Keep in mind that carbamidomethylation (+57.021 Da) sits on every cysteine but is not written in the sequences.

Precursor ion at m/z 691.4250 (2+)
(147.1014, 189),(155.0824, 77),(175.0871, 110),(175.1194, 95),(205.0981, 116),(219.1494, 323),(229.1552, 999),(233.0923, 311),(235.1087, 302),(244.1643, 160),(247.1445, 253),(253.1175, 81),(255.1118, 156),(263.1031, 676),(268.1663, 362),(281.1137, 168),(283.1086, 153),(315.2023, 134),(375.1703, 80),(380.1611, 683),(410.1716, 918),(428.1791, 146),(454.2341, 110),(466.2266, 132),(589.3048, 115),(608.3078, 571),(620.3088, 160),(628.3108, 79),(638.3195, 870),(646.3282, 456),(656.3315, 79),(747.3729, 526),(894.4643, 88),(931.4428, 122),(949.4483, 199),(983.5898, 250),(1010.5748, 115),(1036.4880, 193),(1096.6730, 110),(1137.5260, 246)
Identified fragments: y_2 +PK at 244.1643 | y_3 +A at 315.2023 | y_10 at 983.5898 | y_11 +L at 1096.6730 | b_2-H2O at 155.0824 | b_3-H2O at 268.1663
Ranking:
  ATLLGNSLVVVAPK - probable
Elemental formula: C63H112N16O18
Calculated mass: 1380.8341 Da
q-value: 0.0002
Precursor neutral mass: 1380.835 Da

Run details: Protein digestion was performed with trypsin. Mass spectrometer: Orbitrap Exploris 240. Fragmentation method: HCD.